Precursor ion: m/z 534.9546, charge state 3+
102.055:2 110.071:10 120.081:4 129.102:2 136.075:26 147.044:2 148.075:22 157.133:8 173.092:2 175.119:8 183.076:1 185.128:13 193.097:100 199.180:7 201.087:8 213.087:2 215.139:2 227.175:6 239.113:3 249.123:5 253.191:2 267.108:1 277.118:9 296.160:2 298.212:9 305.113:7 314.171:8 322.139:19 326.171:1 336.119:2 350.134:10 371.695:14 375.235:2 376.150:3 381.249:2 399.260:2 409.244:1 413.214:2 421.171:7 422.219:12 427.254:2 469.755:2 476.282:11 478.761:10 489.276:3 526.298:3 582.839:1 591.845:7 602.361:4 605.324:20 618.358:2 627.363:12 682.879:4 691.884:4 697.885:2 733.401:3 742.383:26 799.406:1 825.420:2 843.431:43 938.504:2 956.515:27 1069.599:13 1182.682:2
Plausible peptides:
  [Carbamidomethyl]-YEALLLTHETSIR | 0.80
  YE[Carbamidomethyl]ALLLTHETSIR | 0.10
Protein: Fibrinogen gamma chain (Fgg, Q8VCM7)
Residues: 121-133
Taxon: Mus musculus
Assigned peaks (top candidate): a1+ (193.10), y7+ (843.43), y8+ (956.52), y6+ (742.38), Imm-Y (136.08), y5+ (605.32), a2+ (322.14), y6++ (371.70), y9+ (1069.60), internal AL (185.13), y11++ (627.36), y7++ (422.22), y4+ (476.28), y8++ (478.76), b2+ (350.13), Imm-H (110.07), internal ALL (298.21), internal EA (201.09), internal AL-CO (157.13), y1+ (175.12), internal EAL (314.17), b3+ (421.17), internal LL-CO (199.18), y10++ (591.85), internal LL (227.18), y12-H2O++ (682.88), y12++ (691.88), internal TH (239.11), y9-H2O++ (526.30), Imm-E (102.06), y11-H2O++ (618.36), y7-H2O+ (825.42), y3+ (375.24), internal EAL-H2O (296.16), internal EALL (427.25), internal LT (215.14), y8-H2O+ (938.50), internal EA-CO (173.09), y7-H2O++ (413.21), y10+ (1182.68), y8-H2O++ (469.76), y10-H2O++ (582.84), internal HE (267.11), internal EA-H2O (183.08)

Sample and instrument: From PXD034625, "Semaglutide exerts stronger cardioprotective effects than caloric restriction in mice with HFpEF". Organism: Mus musculus. Digestion: trypsin. Fragmentation by HCD.